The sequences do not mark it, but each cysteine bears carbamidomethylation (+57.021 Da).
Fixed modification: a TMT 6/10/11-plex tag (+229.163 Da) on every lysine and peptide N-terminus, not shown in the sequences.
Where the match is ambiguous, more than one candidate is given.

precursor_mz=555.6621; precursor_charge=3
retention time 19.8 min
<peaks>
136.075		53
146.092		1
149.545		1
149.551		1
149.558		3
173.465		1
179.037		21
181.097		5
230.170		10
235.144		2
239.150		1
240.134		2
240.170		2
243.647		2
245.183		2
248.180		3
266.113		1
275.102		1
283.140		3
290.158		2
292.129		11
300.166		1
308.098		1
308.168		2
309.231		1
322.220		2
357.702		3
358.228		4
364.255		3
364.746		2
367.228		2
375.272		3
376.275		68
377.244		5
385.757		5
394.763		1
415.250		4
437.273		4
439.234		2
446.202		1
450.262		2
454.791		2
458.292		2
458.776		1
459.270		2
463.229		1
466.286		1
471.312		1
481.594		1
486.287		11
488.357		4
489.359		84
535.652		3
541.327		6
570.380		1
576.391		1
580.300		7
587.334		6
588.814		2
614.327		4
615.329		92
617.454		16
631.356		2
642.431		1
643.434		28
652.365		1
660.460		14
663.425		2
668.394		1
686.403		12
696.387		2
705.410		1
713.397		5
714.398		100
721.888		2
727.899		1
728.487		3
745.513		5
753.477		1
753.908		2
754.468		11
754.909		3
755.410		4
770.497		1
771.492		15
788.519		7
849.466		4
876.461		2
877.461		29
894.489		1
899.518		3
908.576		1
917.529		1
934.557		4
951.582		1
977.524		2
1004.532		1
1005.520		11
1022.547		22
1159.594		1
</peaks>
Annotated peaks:
230.170,tag ion
245.183,y2^2
376.275,y1
377.244,b1
385.757,y5-H2O^2
394.763,y5^2
459.270,y6^2
486.287,y7-NH3^2
489.359,y2
770.497,y5-H2O
771.492,y5-NH3
788.519,y5
849.466,a6
877.461,b6
1159.594,b9-NH3
What it could be:
1. FTAQAELDALK: 55%
Precursor neutral mass: 1663.964 Da

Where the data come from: The sample material stems from Thermochaetoides thermophila. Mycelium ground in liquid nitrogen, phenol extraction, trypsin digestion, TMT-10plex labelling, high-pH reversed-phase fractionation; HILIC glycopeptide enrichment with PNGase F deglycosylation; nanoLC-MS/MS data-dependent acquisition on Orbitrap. Sample conditions: strain: CGMCC 3.17990; material: mycelium; medium: CCM medium; time: 3 days growth; temperature: 30, 50 and 55 °C mixed in one TMT set; fraction: 4. Digested with trypsin. The spectra come from Q Exactive Plus, and fragmentation was by HCD.